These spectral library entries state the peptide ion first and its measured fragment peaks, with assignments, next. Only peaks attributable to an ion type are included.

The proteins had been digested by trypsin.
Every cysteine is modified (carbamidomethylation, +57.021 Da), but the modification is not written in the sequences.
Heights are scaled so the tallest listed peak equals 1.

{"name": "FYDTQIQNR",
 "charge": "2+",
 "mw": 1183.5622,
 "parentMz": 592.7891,
 "ms2": [[84.045, 0.02, "imm. Q-17"], [86.097, 0.04, "imm. L/I"], [101.072, 0.06, "imm. Q"], [120.081, 1.00, "imm. F"], [136.076, 0.77, "imm. Y"], [158.092, 0.02, "y1-17"], [175.119, 0.10, "y1"], [199.072, 0.02, "int. DT-18"], [217.082, 0.03, "int. DT"], [230.114, 0.04, "int. TQ"], [242.150, 0.01, "int. QI"], [251.104, 0.01, "int. YD-28"], [272.136, 0.05, "y2-17"], [279.097, 0.04, "int. YD"], [283.145, 0.62, "a2"], [289.162, 0.07, "y2"], [311.139, 0.07, "b2"], [327.129, 0.03, "int. DTQ-18"], [345.141, 0.04, "int. DTQ"], [400.193, 0.04, "y3-17"], [417.221, 0.15, "y3"], [426.167, 0.04, "b3"], [458.226, 0.02, "int. DTQI"], [513.279, 0.02, "y4-17"], [530.305, 0.23, "y4"], [641.339, 0.05, "y5-17"], [658.362, 0.14, "y5"], [759.411, 0.36, "y6"], [856.427, 0.06, "y7-18"], [857.416, 0.05, "y7-17"], [874.439, 0.65, "y7"], [1037.507, 0.11, "y8"]]}
Confidence in the match: 99%